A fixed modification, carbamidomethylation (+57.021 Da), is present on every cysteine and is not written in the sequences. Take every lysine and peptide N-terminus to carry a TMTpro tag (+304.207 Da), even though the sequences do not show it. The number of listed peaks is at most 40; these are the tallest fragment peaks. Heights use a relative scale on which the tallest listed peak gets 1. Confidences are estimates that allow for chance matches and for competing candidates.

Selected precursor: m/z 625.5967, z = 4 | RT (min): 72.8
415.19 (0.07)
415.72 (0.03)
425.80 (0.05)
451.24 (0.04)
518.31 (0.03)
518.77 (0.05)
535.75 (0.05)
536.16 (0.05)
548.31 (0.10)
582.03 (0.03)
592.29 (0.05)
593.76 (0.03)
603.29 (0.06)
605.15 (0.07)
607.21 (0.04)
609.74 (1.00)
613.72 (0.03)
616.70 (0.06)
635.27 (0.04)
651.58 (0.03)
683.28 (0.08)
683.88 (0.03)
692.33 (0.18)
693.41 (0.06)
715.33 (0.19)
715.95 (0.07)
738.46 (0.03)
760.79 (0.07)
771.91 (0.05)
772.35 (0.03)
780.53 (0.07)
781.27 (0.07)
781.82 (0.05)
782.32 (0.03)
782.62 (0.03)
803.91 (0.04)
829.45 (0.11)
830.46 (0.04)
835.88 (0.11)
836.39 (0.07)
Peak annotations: {"y4": 548.31, "y5": 635.27, "y6": 692.33, "y6 iso1": 693.41, "b7 2+": 715.33, "y7": 829.45, "y7 iso1": 830.46, "b9 2+": 835.88}
Rank 1: LKGEM[Oxidation]MDLQHGSLFLR
How sure: very likely, 85%
Alternative assignments: LKGEMM[Oxidation]DLQHGSLFLR (long shot, 15%)
Mods: oxidation on M5 | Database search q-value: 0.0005 | Protein match: L-lactate dehydrogenase A chain (LDHA, P00338) | Position in protein: 58-73 | Precursor neutral mass: 2498.358 Da

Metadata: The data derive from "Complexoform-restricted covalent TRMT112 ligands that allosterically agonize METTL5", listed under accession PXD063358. Sample origin: Homo sapiens. Experimental condition: strain: Ramos; material: cells; extract: streptavidin enrichment of probe-labelled proteins (protein-directed ABPP); method: TMT multiplex, MS3, Orbitrap; multiplexed conditions: DMSO or competitors FWG-1A, FWG-1B, FWG-2A, FWG-2B (50 µM, 3 h) followed by alkyne probes FWG-3A, FWG-3B, FWG-4A, FWG-4B (10 µM, 1 h); fraction: 09. Digest: trypsin. Fragmentation by CID. Fragment tolerance: 0.5 m/z.